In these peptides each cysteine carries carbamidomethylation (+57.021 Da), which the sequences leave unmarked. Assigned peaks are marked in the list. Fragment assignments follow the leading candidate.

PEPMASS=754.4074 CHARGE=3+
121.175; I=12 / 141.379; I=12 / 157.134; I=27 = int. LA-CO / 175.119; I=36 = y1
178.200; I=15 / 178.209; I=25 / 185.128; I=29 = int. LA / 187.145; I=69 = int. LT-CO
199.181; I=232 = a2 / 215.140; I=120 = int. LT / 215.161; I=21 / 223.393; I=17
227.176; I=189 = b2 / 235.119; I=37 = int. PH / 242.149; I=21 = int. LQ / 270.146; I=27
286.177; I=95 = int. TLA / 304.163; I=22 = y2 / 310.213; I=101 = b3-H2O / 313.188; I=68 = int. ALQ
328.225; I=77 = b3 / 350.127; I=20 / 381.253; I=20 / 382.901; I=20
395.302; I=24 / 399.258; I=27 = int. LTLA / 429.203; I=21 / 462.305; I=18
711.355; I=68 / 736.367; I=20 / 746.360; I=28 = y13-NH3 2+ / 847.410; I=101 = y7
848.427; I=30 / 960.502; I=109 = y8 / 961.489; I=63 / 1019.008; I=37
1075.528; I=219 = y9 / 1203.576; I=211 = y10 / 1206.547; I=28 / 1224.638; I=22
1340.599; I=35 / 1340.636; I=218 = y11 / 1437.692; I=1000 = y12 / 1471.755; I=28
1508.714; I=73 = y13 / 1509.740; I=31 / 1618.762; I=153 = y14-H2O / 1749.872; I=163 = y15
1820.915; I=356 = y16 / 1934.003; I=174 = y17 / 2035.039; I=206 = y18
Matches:
- ILTLALQAPHQDLGMQNIER [0.99]
PTMs: none
Molecular formula: C98H165N29O30S
Explained intensity: 87%
Bonds covered: 13 of 19
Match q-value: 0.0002
Protein match: Midasin (LOC113494871, A0A7E5VLK3)
Protein positions: 4045-4064
Organism: Trichoplusia ni
Stretches of unproven order: L6-Q7, G14-I18

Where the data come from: Species in the dataset: Spodoptera frugiperda and Trichoplusia ni. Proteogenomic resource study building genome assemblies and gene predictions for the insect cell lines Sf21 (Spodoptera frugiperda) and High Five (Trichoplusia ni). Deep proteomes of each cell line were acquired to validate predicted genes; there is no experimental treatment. Conditions of this sample: strain: High Five; material: cells; extract: tryptic peptides, high pH reversed-phase prefractionated; method: MaxQuant Andromeda peak list, HCD FTMS. Proteins were digested with trypsin. Fragment peaks have been charge-reduced to 1+ wherever their charge could be determined.